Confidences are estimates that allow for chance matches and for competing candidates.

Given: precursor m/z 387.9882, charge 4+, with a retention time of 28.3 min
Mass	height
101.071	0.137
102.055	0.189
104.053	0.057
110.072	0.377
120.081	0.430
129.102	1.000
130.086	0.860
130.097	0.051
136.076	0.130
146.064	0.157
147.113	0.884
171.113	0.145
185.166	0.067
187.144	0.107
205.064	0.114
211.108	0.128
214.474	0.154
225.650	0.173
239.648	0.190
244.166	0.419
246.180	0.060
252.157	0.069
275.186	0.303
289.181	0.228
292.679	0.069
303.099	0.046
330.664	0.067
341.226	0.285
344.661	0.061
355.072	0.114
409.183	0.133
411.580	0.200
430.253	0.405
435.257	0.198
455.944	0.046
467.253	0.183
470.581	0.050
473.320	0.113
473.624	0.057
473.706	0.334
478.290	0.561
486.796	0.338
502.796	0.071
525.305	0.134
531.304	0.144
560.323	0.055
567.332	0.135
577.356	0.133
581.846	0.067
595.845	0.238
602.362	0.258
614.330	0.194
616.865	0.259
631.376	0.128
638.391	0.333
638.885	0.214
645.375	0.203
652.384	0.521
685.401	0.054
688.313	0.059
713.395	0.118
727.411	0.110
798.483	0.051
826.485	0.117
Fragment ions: y1-H2O 129.10; y1 147.11; y1-NH3 130.09; b4 478.29; b12^2+ 652.38; y8^2+ 430.25; immonium H 110.07; y9^2+ 486.80; b3 341.23; b11^2+ 616.87; y11-H2O^2+ 595.85; b5^2+ 289.18; b11^3+ 411.58; b12^3+ 435.26; b4^2+ 239.65; immonium E 102.06; int VA 171.11; b10^2+ 567.33; b5 577.36; y2 246.18; b5-NH3 560.32
Shortlist:
  LARHVLTGREVAVK | 0.99
Chemical formula: C68H121N23O18; Calculated mass: 1547.9260 Da; Mass error: -1.5 ppm; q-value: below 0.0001; Residues whose order the peaks leave open: L1-R3, T7-E10

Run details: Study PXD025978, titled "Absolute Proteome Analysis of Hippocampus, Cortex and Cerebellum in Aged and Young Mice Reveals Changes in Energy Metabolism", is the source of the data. Sampled organism(s): Mus musculus. The sample: strain: C57BL/10J; extract: SDS lysate, MED FASP LysC and trypsin digest. The peptides come from proteins digested with trypsin. Which instrument and fragmentation? Q Exactive HF and HCD.